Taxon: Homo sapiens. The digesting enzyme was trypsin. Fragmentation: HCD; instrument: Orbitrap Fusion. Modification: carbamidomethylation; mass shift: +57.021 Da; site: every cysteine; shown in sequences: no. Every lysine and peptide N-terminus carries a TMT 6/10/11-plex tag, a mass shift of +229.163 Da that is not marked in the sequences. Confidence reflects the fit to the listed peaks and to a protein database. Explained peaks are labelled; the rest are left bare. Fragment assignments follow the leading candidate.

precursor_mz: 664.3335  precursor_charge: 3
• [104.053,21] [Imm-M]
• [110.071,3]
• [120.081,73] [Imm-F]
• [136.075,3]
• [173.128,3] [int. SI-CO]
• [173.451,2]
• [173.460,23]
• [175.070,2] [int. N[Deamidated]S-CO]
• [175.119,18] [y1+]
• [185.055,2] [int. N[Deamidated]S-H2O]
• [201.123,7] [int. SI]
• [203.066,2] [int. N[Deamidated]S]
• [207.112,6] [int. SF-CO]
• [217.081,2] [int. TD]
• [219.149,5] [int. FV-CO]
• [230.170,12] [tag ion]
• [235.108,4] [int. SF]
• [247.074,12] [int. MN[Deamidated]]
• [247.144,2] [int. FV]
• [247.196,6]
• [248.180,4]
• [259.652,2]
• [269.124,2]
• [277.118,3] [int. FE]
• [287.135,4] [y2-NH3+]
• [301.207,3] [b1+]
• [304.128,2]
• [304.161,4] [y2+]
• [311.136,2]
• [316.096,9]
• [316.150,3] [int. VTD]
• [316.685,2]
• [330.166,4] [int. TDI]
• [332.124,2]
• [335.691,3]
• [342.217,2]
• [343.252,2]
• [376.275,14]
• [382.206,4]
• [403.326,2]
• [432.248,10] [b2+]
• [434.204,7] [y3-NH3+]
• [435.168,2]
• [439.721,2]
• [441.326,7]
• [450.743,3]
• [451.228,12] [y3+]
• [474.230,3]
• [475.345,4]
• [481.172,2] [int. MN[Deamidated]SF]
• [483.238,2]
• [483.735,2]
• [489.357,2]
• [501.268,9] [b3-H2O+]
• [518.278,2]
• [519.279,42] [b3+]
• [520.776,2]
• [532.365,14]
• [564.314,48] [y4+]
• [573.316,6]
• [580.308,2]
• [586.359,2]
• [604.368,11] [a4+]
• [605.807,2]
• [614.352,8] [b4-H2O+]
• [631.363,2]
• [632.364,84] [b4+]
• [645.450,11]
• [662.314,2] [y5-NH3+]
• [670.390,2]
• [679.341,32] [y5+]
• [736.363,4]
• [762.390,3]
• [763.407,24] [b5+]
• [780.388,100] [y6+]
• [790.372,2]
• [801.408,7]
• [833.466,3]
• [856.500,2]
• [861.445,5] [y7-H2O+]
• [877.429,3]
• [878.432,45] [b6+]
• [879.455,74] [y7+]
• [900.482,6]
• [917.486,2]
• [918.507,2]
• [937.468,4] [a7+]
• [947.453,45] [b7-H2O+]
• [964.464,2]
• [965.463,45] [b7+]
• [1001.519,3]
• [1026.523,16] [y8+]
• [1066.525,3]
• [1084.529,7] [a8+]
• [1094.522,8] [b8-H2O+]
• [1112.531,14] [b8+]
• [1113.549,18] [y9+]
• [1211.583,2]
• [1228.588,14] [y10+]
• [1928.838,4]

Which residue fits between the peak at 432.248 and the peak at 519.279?
The gap equals 87.031 and corresponds to serine (S), which has a residue mass of 87.032.

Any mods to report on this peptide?
Yes. Modification(s): deamidation on N6.

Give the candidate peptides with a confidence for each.
1. AMSIMN[Deamidated]SFVTDIFER	very strong, 99%